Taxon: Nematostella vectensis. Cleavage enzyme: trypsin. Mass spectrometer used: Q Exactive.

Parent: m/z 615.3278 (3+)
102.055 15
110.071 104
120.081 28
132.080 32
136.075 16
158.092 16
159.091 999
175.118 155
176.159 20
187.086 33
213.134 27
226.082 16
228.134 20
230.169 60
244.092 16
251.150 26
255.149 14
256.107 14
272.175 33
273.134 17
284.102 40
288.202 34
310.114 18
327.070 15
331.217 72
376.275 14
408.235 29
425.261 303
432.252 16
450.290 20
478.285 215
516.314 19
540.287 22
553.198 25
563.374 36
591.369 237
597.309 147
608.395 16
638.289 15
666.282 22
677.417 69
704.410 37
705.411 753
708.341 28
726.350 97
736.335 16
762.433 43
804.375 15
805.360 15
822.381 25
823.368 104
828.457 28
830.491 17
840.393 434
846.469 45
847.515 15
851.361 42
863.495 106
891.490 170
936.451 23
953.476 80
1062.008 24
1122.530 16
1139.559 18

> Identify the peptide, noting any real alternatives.
[+229.1629]-TFLNWINEGDHLR, confident

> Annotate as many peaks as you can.
102.055	Imm-E
110.071	Imm-H
120.081	Imm-F
158.092	y1-NH3
159.091	Imm-W
175.118	y1
213.134	y3++
226.082	internal NE-H2O
228.134	internal LN
230.169	whole tag
244.092	internal NE
251.150	internal HL
288.202	y2
310.114	internal GDH
331.217	b1
408.235	y3-NH3
425.261	y3
450.290	a2
478.285	b2
540.287	y4
563.374	a3
591.369	b3
597.309	y5
677.417	a4
705.411	b4
708.341	y6-H2O
726.350	y6
822.381	y7-H2O
823.368	y7-NH3
840.393	y7
863.495	a5
891.490	b5
936.451	y8-NH3
953.476	y8
1122.530	y9-NH3
1139.559	y9